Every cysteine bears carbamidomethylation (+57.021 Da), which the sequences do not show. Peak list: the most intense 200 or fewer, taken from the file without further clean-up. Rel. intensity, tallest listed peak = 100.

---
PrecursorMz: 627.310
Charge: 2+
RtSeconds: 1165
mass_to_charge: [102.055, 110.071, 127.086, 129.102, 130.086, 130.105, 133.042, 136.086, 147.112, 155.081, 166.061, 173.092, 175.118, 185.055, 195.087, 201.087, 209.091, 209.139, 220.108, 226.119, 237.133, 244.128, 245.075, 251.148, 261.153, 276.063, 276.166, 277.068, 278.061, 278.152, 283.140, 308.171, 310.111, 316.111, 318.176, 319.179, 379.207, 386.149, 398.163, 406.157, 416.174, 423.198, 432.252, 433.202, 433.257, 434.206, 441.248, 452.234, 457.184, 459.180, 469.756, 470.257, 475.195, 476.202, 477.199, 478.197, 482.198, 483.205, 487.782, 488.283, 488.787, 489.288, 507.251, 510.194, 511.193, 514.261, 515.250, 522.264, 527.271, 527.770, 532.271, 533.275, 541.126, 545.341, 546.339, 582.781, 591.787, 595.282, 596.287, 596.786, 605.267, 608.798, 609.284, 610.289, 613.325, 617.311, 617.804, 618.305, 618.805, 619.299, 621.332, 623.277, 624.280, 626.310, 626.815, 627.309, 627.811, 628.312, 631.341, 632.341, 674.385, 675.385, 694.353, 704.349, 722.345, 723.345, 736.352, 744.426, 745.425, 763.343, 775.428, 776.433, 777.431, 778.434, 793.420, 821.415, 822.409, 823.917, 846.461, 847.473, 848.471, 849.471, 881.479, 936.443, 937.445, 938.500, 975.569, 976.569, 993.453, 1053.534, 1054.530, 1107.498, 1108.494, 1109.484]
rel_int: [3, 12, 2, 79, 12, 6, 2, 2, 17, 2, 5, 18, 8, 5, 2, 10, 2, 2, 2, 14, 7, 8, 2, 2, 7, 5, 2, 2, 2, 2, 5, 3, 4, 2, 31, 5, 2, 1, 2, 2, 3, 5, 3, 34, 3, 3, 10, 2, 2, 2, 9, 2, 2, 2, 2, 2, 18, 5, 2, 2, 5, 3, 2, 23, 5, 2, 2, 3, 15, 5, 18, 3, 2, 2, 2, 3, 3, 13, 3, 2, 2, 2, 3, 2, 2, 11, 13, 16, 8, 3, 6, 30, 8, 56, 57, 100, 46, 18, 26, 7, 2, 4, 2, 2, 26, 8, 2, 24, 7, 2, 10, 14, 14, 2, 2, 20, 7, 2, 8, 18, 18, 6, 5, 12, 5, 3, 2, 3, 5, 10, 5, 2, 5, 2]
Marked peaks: y1 at 147.112, y2 at 261.153, y3 at 318.176, y4 at 433.202, y5 at 532.271, y6 at 631.341, y7 at 744.426, y8 at 881.479, y8 2+ at 441.248, y9 at 938.500, y9 2+ at 469.756, y10 at 1053.534, y10 2+ at 527.271, y11 2+ at 591.787, b2 at 201.087, b3 at 316.111, b5 at 510.194, b6 at 623.277, b7 at 722.345, b8 at 821.415, b9 at 936.443, b10 at 993.453, b11 at 1107.498, y1-H2O at 129.102, y1-NH3 at 130.086, y2-NH3 at 244.128, y4-NH3 at 416.174, y5-NH3 at 515.250, y11-H2O 2+ at 582.781, b6-H2O at 605.267, a2 at 173.092, a5 at 482.198, a6 at 595.282, a7 at 694.353, a8 at 793.420, parent-H2O 2+ at 618.305, parent 2+ at 627.309, internal-GH at 195.087, internal-ED at 245.075, internal-HL at 251.148, internal-GHL at 308.171, internal-DGH at 310.111, internal-DGHL at 423.198, Imm-E at 102.055, Imm-H at 110.071, y1-H2O isotope at 130.105, y3 isotope at 319.179, y4 isotope at 434.206, y9 2+ isotope at 470.257, a5 isotope at 483.205, b5 isotope at 511.193, y10 2+ isotope at 527.770, y5 isotope at 533.275, a6 isotope at 596.287, parent-H2O 2+ isotope at 618.805, b6 isotope at 624.280, parent 2+ isotope at 627.811, parent 2+ 2nd isotope at 628.312, y6 isotope at 632.341, b7 isotope at 723.345, y7 isotope at 745.425, b9 isotope at 937.445, y10 isotope at 1054.530
Potential peptides:
1. AEDGHLVVN[Deamidated]GNK [99%]
Theoretical neutral mass: 1252.6048 Da; Bonds covered: 11 of 11; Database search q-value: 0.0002; Protein: Glyceraldehyde-3-phosphate dehydrogenase (100118170, A0A7M7QU19); Location: 59-70; Neutral mass: 1252.605 Da; Residues whose order the peaks leave open: none

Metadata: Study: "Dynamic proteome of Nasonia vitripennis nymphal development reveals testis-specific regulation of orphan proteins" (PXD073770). The analysed material came from Nasonia vitripennis. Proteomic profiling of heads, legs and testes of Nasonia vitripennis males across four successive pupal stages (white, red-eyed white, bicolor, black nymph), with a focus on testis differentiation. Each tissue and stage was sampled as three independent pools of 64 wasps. The proteins had been digested by trypsin. The mass spectrometer used for acquisition was Q Exactive HF.